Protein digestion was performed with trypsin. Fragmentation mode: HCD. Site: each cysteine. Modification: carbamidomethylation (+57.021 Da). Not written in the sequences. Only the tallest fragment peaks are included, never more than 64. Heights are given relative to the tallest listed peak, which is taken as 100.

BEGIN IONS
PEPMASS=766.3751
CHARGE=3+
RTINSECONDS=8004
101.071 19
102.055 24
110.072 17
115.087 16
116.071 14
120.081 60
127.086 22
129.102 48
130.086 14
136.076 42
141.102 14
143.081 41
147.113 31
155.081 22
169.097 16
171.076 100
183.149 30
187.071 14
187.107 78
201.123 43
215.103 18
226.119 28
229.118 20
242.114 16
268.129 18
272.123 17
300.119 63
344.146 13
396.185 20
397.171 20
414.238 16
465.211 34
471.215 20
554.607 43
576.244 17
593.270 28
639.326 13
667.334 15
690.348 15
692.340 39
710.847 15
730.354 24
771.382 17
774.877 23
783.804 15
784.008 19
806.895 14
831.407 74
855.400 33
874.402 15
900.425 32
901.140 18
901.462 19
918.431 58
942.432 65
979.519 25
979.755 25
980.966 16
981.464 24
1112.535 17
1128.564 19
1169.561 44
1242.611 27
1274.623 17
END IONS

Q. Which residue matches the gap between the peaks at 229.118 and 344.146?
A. Delta = 115.028; match: aspartate (D) (residue mass 115.027).

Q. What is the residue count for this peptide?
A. Number of residues: 21.

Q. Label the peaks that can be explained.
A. 101.071 imm Q | 102.055 a1 | 116.071 y2-NH3 2+ | 129.102 y1-H2O | 130.086 y1-NH3 | 136.076 imm Y | 147.113 y1 | 201.123 a2 | 229.118 b2 | 242.114 b4-NH3 2+ | 344.146 b3 | 465.211 y4 | 576.244 y5-NH3 | 593.270 y5 | 690.348 y13 2+ | 692.340 y6 | 730.354 b6 | 855.400 y7 | 900.425 b8-H2O | 918.431 b8 | 942.432 y8 | 1112.535 y10 | 1128.564 b10 | 1169.561 y11 | 1242.611 b12

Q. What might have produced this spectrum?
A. EVDRMVSTPIGGLSYVQGCTK
Probability: 90%
Alternative assignments: n/a

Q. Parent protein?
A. Medium-chain acyl-CoA ligase ACSF2, mitochondrial (ACSF2, Q96CM8), residues 46 to 66.

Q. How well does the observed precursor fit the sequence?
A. -6.8 ppm, based on a calculated m/z of 766.3803.